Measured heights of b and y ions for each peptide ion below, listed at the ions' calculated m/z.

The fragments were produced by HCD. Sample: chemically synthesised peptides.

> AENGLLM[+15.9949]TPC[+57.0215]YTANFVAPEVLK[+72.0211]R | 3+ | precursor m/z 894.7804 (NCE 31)
m/z 175.12, abundance 0.22, label y1
m/z 201.09, abundance 0.10, label b2
m/z 372.15, abundance 0.01, label b4
m/z 375.24, abundance 0.16, label y2
m/z 407.25, abundance 0.53, label y6^2
m/z 442.76, abundance 0.04, label y7^2
m/z 485.24, abundance 0.20, label b5
m/z 488.32, abundance 0.09, label y3
m/z 587.39, abundance 0.13, label y4
m/z 598.32, abundance 0.03, label b6
m/z 716.43, abundance 0.10, label y5
m/z 745.35, abundance 0.04, label b7
m/z 813.48, abundance 1.00, label y6
m/z 846.40, abundance 0.05, label b8
m/z 884.52, abundance 0.47, label y7
m/z 918.97, abundance 0.06, label y15^2
m/z 943.46, abundance 0.01, label b9
m/z 983.59, abundance 0.49, label y8
m/z 1130.66, abundance 0.03, label y9
m/z 1244.70, abundance 0.05, label y10

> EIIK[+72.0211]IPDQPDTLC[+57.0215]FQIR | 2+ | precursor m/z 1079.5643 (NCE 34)
m/z 175.12, abundance 0.81, label y1
m/z 243.13, abundance 0.77, label b2
m/z 288.20, abundance 0.10, label y2
m/z 356.22, abundance 0.28, label b3
m/z 556.33, abundance 1.00, label b4
m/z 669.42, abundance 0.10, label b5

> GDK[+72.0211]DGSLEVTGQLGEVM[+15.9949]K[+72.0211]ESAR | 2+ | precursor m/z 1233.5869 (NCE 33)
m/z 175.12, abundance 0.82, label y1
m/z 333.19, abundance 0.76, label y3
m/z 373.17, abundance 0.67, label b3
m/z 462.23, abundance 0.59, label y4
m/z 488.20, abundance 0.40, label b4
m/z 662.35, abundance 0.38, label y5
m/z 809.38, abundance 0.38, label y6
m/z 908.45, abundance 0.45, label y7
m/z 1094.51, abundance 0.67, label y9
m/z 1207.60, abundance 0.55, label y10
m/z 1392.68, abundance 1.00, label y12
m/z 1493.73, abundance 0.88, label y13

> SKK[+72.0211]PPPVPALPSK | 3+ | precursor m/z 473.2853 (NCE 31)
m/z 147.11, abundance 1.00, label y1
m/z 166.10, abundance 0.01, label y3^2
m/z 216.13, abundance 0.12, label b2
m/z 234.14, abundance 0.11, label y2
m/z 257.16, abundance 0.20, label b4^2
m/z 305.68, abundance 0.33, label b5^2
m/z 306.69, abundance 0.60, label y6^2
m/z 331.20, abundance 0.92, label y3
m/z 354.21, abundance 0.32, label b6^2
m/z 403.74, abundance 0.04, label b7^2
m/z 404.75, abundance 0.01, label y8^2
m/z 444.28, abundance 0.18, label y4
m/z 501.80, abundance 0.10, label y10^2
m/z 513.30, abundance 0.27, label b4
m/z 515.32, abundance 0.14, label y5
m/z 610.36, abundance 0.11, label b5
m/z 612.37, abundance 0.97, label y6
m/z 707.41, abundance 0.03, label b6
m/z 711.44, abundance 0.02, label y7
m/z 806.48, abundance 0.15, label b7
m/z 808.49, abundance 0.07, label y8
m/z 974.57, abundance 0.01, label b9

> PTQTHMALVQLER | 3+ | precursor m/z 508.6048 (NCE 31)
m/z 175.12, abundance 1.00, label y1
m/z 199.11, abundance 0.01, label b2
m/z 209.13, abundance 0.01, label y3^2
m/z 273.16, abundance 0.01, label y4^2
m/z 283.14, abundance 0.08, label b5^2
m/z 304.16, abundance 0.01, label y2
m/z 322.69, abundance 0.02, label y5^2
m/z 327.17, abundance 0.01, label b3
m/z 348.66, abundance 0.12, label b6^2
m/z 384.18, abundance 0.21, label b7^2
m/z 414.75, abundance 0.01, label y7^2
m/z 417.25, abundance 0.12, label y3
m/z 428.21, abundance 0.01, label b4
m/z 440.72, abundance 0.05, label b8^2
m/z 480.27, abundance 0.01, label y8^2
m/z 545.30, abundance 0.17, label y4
m/z 548.80, abundance 0.02, label y9^2
m/z 554.28, abundance 0.02, label b10^2
m/z 565.27, abundance 0.12, label b5
m/z 599.32, abundance 0.04, label y10^2
m/z 644.37, abundance 0.15, label y5
m/z 696.31, abundance 0.01, label b6
m/z 713.88, abundance 0.07, label y12^2
m/z 767.35, abundance 0.10, label b7
m/z 828.49, abundance 0.17, label y7
m/z 880.43, abundance 0.04, label b8
m/z 959.53, abundance 0.04, label y8
m/z 1096.59, abundance 0.02, label y9
m/z 1107.56, abundance 0.01, label b10
m/z 1197.64, abundance 0.01, label y10

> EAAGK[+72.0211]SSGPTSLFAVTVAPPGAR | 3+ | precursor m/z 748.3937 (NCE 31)
m/z 175.12, abundance 0.08, label y1
m/z 201.09, abundance 0.03, label b2
m/z 249.15, abundance 0.18, label y5^2
m/z 272.12, abundance 0.03, label b3
m/z 303.18, abundance 0.02, label y3
m/z 352.17, abundance 0.02, label b7^2
m/z 384.72, abundance 0.01, label y8^2
m/z 400.23, abundance 0.06, label y4
m/z 429.20, abundance 0.01, label b9^2
m/z 497.28, abundance 1.00, label y5
m/z 523.24, abundance 0.03, label b11^2
m/z 529.26, abundance 0.11, label b5
m/z 568.32, abundance 0.64, label y6
m/z 579.79, abundance 0.05, label b12^2
m/z 616.29, abundance 0.01, label b6
m/z 653.32, abundance 0.09, label b13^2
m/z 667.39, abundance 0.32, label y7
m/z 688.84, abundance 0.03, label b14^2
m/z 703.33, abundance 0.01, label b7
m/z 760.35, abundance 0.05, label b8
m/z 768.44, abundance 0.49, label y8
m/z 788.90, abundance 0.02, label b16^2
m/z 867.50, abundance 0.17, label y9
m/z 938.54, abundance 0.05, label y10
m/z 958.45, abundance 0.02, label b10
m/z 1045.48, abundance 0.03, label b11
m/z 1085.61, abundance 0.07, label y11
m/z 1158.56, abundance 0.14, label b12
m/z 1198.69, abundance 0.01, label y12
m/z 1305.63, abundance 0.03, label b13
m/z 1376.67, abundance 0.01, label b14
m/z 1576.79, abundance 0.01, label b16

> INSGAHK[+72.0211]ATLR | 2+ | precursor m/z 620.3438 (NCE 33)
m/z 175.12, abundance 0.71, label y1
m/z 228.13, abundance 0.45, label b2
m/z 399.24, abundance 0.55, label y6^2
m/z 460.29, abundance 0.53, label y4
m/z 506.78, abundance 1.00, label y9^2
m/z 563.80, abundance 0.85, label y10^2
m/z 797.46, abundance 0.44, label y6
m/z 925.52, abundance 0.30, label y8
m/z 1012.55, abundance 0.71, label y9

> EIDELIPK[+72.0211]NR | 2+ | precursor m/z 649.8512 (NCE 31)
m/z 175.12, abundance 0.29, label y1
m/z 243.13, abundance 0.08, label b2
m/z 289.16, abundance 0.01, label y2
m/z 358.16, abundance 0.31, label b3
m/z 487.20, abundance 0.15, label b4
m/z 586.33, abundance 1.00, label y4
m/z 600.29, abundance 0.08, label b5
m/z 699.41, abundance 0.16, label y5
m/z 713.37, abundance 0.01, label b6
m/z 810.42, abundance 0.01, label b7
m/z 812.50, abundance 0.10, label y6
m/z 941.54, abundance 0.08, label y7
m/z 1056.57, abundance 0.16, label y8

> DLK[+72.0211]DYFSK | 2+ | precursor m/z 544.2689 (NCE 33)
m/z 147.11, abundance 0.21, label y1
m/z 229.12, abundance 0.16, label b2
m/z 234.14, abundance 0.48, label y2
m/z 381.21, abundance 0.35, label y3
m/z 429.23, abundance 0.17, label b3
m/z 430.21, abundance 0.16, label y6^2
m/z 486.76, abundance 0.06, label y7^2
m/z 544.28, abundance 0.32, label y4
m/z 659.30, abundance 0.74, label y5
m/z 707.32, abundance 0.01, label b5
m/z 859.42, abundance 1.00, label y6
m/z 972.50, abundance 0.01, label y7

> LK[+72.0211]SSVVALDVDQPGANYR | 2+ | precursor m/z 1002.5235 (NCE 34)
m/z 175.12, abundance 0.62, label y1
m/z 314.21, abundance 0.99, label b2
m/z 401.24, abundance 0.37, label b3
m/z 677.34, abundance 0.76, label y6
m/z 805.40, abundance 1.00, label y7
m/z 920.42, abundance 0.25, label y8
m/z 1019.49, abundance 0.41, label y9
m/z 1134.52, abundance 0.43, label y10
m/z 1247.60, abundance 0.29, label y11
m/z 1318.64, abundance 0.58, label y12
m/z 1417.71, abundance 0.61, label y13

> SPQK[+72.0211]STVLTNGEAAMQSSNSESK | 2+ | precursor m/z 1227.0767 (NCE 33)
m/z 185.09, abundance 0.17, label b2
m/z 234.14, abundance 0.33, label y2
m/z 313.15, abundance 0.23, label b3
m/z 450.22, abundance 0.28, label y4
m/z 513.27, abundance 1.00, label b4
m/z 564.26, abundance 0.39, label y5
m/z 600.30, abundance 0.30, label b5
m/z 651.29, abundance 0.41, label y6
m/z 701.35, abundance 0.35, label b6
m/z 720.31, abundance 0.19, label y14^2
m/z 738.33, abundance 0.84, label y7
m/z 800.41, abundance 0.28, label b7
m/z 866.39, abundance 0.31, label y8
m/z 997.43, abundance 0.56, label y9
m/z 1068.46, abundance 0.35, label y10
m/z 1139.50, abundance 0.41, label y11
m/z 1325.56, abundance 0.40, label y13
m/z 1439.61, abundance 0.42, label y14
m/z 1540.65, abundance 0.39, label y15
m/z 1653.74, abundance 0.47, label y16

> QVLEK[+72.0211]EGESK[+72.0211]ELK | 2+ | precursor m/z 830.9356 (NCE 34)
m/z 147.11, abundance 0.55, label y1
m/z 228.13, abundance 0.71, label b2
m/z 260.20, abundance 0.39, label y2
m/z 341.22, abundance 0.25, label b3
m/z 389.24, abundance 0.15, label y3
m/z 400.21, abundance 0.10, label b6^2
m/z 470.26, abundance 0.08, label b4
m/z 589.36, abundance 0.21, label y4
m/z 596.31, abundance 0.07, label y9^2
m/z 676.39, abundance 0.61, label y5
m/z 805.43, abundance 0.11, label y6
m/z 862.45, abundance 1.00, label y7
m/z 991.49, abundance 0.91, label y8
m/z 1191.61, abundance 0.60, label y9
m/z 1272.63, abundance 0.12, label b10
m/z 1320.65, abundance 0.51, label y10
m/z 1433.74, abundance 0.67, label y11